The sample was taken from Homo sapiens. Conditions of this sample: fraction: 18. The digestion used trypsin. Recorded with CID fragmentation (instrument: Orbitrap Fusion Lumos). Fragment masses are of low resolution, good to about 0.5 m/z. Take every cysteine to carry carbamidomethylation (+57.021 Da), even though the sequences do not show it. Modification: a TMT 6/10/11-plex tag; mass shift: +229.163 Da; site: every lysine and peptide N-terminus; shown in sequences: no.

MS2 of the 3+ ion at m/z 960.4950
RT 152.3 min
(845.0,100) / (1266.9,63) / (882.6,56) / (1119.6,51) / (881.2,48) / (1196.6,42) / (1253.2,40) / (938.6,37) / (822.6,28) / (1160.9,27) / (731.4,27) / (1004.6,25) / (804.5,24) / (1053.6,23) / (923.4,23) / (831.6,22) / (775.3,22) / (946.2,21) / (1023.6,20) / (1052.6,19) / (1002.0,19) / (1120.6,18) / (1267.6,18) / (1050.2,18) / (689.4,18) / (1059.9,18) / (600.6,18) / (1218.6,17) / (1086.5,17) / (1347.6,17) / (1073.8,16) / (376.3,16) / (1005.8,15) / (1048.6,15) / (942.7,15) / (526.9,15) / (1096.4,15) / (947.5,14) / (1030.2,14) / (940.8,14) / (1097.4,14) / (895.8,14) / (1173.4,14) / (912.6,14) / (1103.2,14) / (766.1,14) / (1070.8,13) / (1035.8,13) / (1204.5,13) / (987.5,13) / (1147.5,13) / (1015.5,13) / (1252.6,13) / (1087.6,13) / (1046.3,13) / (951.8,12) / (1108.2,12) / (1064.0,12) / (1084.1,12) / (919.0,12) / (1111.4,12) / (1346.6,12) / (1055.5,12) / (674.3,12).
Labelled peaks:
376.3 → y1
689.4 → y4
804.5 → y5
1004.6 → y7
1119.6 → y8
1218.6 → y9
1035.8 → y16++
923.4 → b6
1052.6 → b7
526.9 → b7++
600.6 → b8++
1346.6 → b9
731.4 → b10++
831.6 → b12++
881.2 → b13++
938.6 → b14++
1160.9 → b18++
1005.8 → y7 M+1
1120.6 → y8 M+1
Candidate: EQHDALEFFN[Deamidated]SLVDSLDEALK
P(correct): 85%
Competing matches: EQ[Deamidated]HDALEFFNSLVDSLDEALK 5%
Modified residues: deamidation on N10 | Molecular formula: C123[13C]8H201N27[15N]2O43 | Bond coverage: 13 of 20 | Order not fixed by the main ion series: E1-A5, S11-L12, S15-L16, A19-L20